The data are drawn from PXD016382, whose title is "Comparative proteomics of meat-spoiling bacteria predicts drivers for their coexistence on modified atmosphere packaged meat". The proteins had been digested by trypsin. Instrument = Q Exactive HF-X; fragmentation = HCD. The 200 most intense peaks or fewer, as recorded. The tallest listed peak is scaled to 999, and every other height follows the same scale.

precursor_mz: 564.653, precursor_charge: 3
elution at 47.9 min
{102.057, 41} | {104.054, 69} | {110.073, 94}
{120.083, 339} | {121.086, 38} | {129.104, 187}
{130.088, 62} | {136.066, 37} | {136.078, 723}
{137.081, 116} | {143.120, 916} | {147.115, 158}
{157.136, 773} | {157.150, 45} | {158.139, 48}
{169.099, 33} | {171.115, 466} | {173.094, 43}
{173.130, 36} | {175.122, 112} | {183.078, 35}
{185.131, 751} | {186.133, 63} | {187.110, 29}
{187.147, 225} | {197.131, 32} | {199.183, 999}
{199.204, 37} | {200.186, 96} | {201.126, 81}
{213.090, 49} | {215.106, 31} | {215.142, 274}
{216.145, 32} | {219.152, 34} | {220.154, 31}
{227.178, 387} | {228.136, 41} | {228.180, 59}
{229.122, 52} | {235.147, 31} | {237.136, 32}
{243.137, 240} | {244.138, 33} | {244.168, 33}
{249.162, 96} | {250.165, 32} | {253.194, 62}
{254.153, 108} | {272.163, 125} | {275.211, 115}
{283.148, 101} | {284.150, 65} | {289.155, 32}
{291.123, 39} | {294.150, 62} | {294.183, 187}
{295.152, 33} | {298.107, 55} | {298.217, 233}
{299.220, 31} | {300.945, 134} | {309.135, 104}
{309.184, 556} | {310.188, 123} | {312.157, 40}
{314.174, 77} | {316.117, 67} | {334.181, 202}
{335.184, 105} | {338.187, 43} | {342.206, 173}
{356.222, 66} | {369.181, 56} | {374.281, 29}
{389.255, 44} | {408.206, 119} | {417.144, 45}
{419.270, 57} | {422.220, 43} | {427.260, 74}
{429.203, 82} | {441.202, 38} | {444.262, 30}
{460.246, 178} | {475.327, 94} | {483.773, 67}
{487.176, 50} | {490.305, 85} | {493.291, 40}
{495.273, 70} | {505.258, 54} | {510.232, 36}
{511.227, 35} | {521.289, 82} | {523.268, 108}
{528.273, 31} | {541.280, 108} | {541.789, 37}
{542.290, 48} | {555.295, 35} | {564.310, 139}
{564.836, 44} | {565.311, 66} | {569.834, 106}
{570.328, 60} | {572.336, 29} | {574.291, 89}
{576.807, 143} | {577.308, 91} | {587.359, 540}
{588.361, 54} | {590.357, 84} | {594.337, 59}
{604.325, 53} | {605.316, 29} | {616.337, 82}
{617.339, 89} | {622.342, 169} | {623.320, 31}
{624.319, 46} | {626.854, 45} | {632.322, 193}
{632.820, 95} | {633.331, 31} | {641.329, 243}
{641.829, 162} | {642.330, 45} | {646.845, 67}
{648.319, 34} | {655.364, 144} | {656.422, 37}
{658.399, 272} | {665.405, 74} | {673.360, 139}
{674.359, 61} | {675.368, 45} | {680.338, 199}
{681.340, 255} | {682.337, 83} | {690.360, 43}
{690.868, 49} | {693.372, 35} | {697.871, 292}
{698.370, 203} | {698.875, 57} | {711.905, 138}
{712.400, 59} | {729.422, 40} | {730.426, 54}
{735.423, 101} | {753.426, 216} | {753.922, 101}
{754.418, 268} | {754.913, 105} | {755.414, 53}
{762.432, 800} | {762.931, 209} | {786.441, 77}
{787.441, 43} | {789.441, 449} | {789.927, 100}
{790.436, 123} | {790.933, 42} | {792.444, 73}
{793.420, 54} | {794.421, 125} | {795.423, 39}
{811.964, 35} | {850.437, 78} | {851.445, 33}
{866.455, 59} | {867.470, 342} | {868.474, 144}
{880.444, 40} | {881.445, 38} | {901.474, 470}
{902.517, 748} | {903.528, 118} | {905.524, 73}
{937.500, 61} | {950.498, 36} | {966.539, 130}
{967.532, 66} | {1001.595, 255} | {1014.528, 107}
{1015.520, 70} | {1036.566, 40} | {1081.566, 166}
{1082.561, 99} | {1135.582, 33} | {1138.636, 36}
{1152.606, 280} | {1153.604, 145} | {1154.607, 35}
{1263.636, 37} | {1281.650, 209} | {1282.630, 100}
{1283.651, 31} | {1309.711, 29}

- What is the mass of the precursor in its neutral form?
  1690.937 Da; that is (m/z − 1.00728) times 3.

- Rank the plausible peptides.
  LALLEADVNYDTVKK, almost certain

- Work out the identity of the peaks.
  y1+ at 147.115 | y2+ at 275.211 | y3+ at 374.281 | y4+ at 475.327 | y5+ at 590.357 | y6+ at 753.426 | y7+ at 867.470 | y8+ at 966.539 | y8++ at 483.773 | y9+ at 1081.566 | y10+ at 1152.606 | y10++ at 576.807 | y11+ at 1281.650 | y11++ at 641.329 | y12++ at 697.871 | y13++ at 754.418 | y14++ at 789.927 | b2+ at 185.131 | b3+ at 298.217 | y1-H2O+ at 129.104 | y1-NH3+ at 130.088 | y7-NH3+ at 850.437 | y10-NH3+ at 1135.582 | y11-H2O+ at 1263.636 | y11-H2O++ at 632.322 | a2+ at 157.136 | internal-EAD-H2O at 298.107 | internal-LEA at 314.174 | internal-EAD at 316.117 | internal-LLE at 356.222 | internal-ALLE at 427.260 | internal-LEAD at 429.203 | imm E at 102.057 | imm Y at 136.078 | imm Y isotope at 137.081 | a2+ isotope at 158.139 | b2+ isotope at 186.133 | b3+ isotope at 299.220 | y10++ isotope at 577.308 | y11-H2O++ isotope at 632.820 | y11++ isotope at 641.829 | y11++ 2nd isotope at 642.330 | y12++ isotope at 698.370 | y12++ 2nd isotope at 698.875 | y14++ isotope at 790.436 | y14++ 2nd isotope at 790.933 | y7-NH3+ isotope at 851.445 | y7+ isotope at 868.474 | y9+ isotope at 1082.561 | y10+ isotope at 1153.604 | y10+ 2nd isotope at 1154.607
Likely also present: AVTLGNHVIMAPTTLR (3+), giving b2+ at 171.115 | y1+ at 175.122 | b3+ at 272.163 | y3+ at 389.255 | y4+ at 490.305 | y5+ at 587.359 | y6+ at 658.399 | b7+ at 693.372 | y7+ at 789.441 | b8+ at 792.444 | y9+ at 1001.595